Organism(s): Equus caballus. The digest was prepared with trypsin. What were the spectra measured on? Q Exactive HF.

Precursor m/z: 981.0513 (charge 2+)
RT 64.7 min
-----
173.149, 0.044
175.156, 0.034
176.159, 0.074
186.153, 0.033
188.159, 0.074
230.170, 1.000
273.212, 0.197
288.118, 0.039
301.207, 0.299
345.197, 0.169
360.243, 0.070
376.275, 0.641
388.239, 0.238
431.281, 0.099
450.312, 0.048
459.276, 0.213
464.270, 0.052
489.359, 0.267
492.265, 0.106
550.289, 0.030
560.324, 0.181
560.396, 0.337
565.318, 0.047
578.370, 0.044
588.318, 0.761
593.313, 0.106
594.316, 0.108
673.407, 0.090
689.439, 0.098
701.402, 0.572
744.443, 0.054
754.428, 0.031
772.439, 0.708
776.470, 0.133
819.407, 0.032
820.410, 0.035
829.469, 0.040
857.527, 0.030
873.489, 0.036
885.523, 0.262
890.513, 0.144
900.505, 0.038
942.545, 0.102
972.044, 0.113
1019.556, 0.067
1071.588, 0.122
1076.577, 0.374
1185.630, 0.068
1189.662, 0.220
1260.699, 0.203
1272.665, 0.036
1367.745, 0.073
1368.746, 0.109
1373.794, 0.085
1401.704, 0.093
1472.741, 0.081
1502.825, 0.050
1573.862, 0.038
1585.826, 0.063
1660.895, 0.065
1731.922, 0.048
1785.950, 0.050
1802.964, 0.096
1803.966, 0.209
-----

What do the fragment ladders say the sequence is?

Precursor neutral mass is 1960.088 Da (m/z 981.0513, charge state 2+).

y ladder (C-terminus first), start = water + proton (19.018):
y1 376.275: +357.257 = K(+229.16)
y2 489.359: +113.084 = L/I
y3 560.396: +71.037 = A
y4 689.439: +129.043 = E
y5 776.470: +87.031 = S
y6 890.513: +114.043 = N
y7 1019.556: +129.043 = E
y8 1076.577: +57.021 = G
y9 1189.662: +113.085 = L/I
y10 1260.699: +71.037 = A
y11 1373.794: +113.095 = L/I
y12 1502.825: +129.031 = E
y13 1573.862: +71.037 = A
y14 1660.895: +87.033 = S
MH+ minus the last y ion: 300.20 = A with the terminal +229.16

The b-ion series, read from the N-terminus, with a start of 1.007 (one proton):
b1 301.207: +300.200 = A with the terminal +229.16
b2 388.239: +87.032 = S
b3 459.276: +71.037 = A
b4 588.318: +129.042 = E
b5 701.402: +113.084 = L/I
b6 772.439: +71.037 = A
b7 885.523: +113.084 = L/I
b8 942.545: +57.022 = G
b9 1071.588: +129.043 = E
b10 1185.630: +114.042 = N
b11 1272.665: +87.035 = S
b12 1401.704: +129.039 = E
b13 1472.741: +71.037 = A
b14 1585.826: +113.085 = L/I
Remainder from the last b ion to MH+ minus water: 357.26 = K(+229.16)

Result: [+229.1629]-ASAELALGENSEALK[+229.1629], 1960.088 Da (calculated). Note that the steps do not separate L from I.

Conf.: 0.99
Annotation: tag ion = 230.170, a1+ = 273.212, int SAE = 288.118, b1+ = 301.207, a2+ = 360.243, y1+ = 376.275, b2+ = 388.239, a3+ = 431.281, b3+ = 459.276, y2+ = 489.359, a4+ = 560.324, y3+ = 560.396, b4+ = 588.318, a5+ = 673.407, y4+ = 689.439, b5+ = 701.402, a6+ = 744.443, b6-H2O+ = 754.428, b6+ = 772.439, y5+ = 776.470, a7+ = 857.527, y6-NH3+ = 873.489, b7+ = 885.523, y6+ = 890.513, b8+ = 942.545, parent-H2O++ = 972.044, y7+ = 1019.556, b9+ = 1071.588, y8+ = 1076.577, b10+ = 1185.630, y9+ = 1189.662, y10+ = 1260.699, b11+ = 1272.665, y11+ = 1373.794, b12+ = 1401.704, b13+ = 1472.741, y12+ = 1502.825, y13+ = 1573.862, b14+ = 1585.826, y14+ = 1660.895